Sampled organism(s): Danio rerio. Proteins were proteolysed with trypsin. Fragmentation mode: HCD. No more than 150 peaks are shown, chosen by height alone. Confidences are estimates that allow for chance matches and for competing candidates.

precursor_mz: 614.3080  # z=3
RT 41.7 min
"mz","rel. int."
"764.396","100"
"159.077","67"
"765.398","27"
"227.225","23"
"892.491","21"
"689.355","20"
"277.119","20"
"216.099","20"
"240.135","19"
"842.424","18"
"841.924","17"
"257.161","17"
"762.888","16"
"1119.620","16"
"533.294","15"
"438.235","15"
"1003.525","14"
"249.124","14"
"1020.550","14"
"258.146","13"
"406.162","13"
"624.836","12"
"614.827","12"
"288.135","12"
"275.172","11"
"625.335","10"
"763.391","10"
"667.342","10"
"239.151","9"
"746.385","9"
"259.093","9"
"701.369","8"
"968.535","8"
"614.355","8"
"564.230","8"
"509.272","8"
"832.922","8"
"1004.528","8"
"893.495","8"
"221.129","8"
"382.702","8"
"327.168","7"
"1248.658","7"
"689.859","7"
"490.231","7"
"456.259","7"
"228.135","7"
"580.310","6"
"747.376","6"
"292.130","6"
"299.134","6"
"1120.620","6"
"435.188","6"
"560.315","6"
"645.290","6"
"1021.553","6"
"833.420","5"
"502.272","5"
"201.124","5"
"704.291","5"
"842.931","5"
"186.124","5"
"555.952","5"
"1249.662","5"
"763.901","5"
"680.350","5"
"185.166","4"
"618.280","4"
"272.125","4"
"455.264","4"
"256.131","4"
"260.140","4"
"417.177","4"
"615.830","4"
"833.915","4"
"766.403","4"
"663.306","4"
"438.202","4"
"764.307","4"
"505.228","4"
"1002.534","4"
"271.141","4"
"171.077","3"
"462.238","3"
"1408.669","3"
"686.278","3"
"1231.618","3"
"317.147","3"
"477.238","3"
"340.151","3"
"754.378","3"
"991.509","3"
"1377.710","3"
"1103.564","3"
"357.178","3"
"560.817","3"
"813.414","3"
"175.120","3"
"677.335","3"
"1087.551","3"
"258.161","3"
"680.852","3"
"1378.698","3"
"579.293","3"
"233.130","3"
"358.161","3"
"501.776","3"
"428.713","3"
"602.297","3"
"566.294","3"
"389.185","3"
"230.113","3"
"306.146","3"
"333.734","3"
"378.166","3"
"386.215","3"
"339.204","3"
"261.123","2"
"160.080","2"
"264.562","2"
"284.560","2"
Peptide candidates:
1. SAGTFEEVQKPSAAYQK [99%]
Molecular formula: C81H125N21O28
Monoisotopic mass: 1839.9003 Da
Intensity explained: 74%
Cleavages seen: 14 of 16
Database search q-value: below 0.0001
Protein: Src substrate cortactin (cttn, A0AB13ABE6)
Position in protein: 282-298
Protein's organism: Danio rerio
Neutral mass: 1839.902 Da
Order taken from the database: S1-A2, Q16-K17
Peak labels:
159.077 → b2
160.080 → b2 13C
216.099 → b3
221.129 → int. TF-CO
228.135 → int. VQ
230.113 → int. AGT
249.124 → int. TF
256.131 → int. PSA
257.161 → y2-H2O
258.146 → y2-NH3
259.093 → int. EE
275.172 → y2
277.119 → int. FE
288.135 → int. GTF-H2O
292.130 → int. YQ
299.134 → b4-H2O
306.146 → int. GTF
317.147 → b4
327.168 → int. PSAA
340.151 → int. EEV-H2O
357.178 → int. EVQ
358.161 → int. EEV
378.166 → int. TFE
382.702 → y7 2+
406.162 → int. FEE
435.188 → int. GTFE
438.235 → y3
490.231 → int. PSAAY
501.776 → y9-H2O 2+
505.228 → int. FEEV
509.272 → y4
560.315 → y10 2+
560.817 → y10 2+ 13C
580.310 → y5
624.836 → y11 2+
625.335 → y11 2+ 13C
667.342 → y6
680.350 → y12-H2O 2+
680.852 → y12-H2O 2+ 13C
689.355 → y12 2+
689.859 → y12 2+ 13C
704.291 → b7-H2O
746.385 → y7-H2O
747.376 → y7-NH3
754.378 → y13-NH3 2+
762.888 → y13 2+
763.391 → y13 2+ 13C
764.396 → y7
765.398 → y7 13C
766.403 → y7 13C2
813.414 → y14 2+
832.922 → y15-H2O 2+
833.420 → y15-H2O 2+ 13C
833.915 → y15-H2O 2+ 13C2
841.924 → y15 2+
842.424 → y15 2+ 13C
842.931 → y15 2+ 13C2
892.491 → y8
893.495 → y8 13C
1002.534 → y9-H2O
1003.525 → y9-NH3
1004.528 → y9-NH3 13C
1020.550 → y9
1021.553 → y9 13C
1119.620 → y10
1120.620 → y10 13C
1248.658 → y11
1249.662 → y11 13C
1377.710 → y12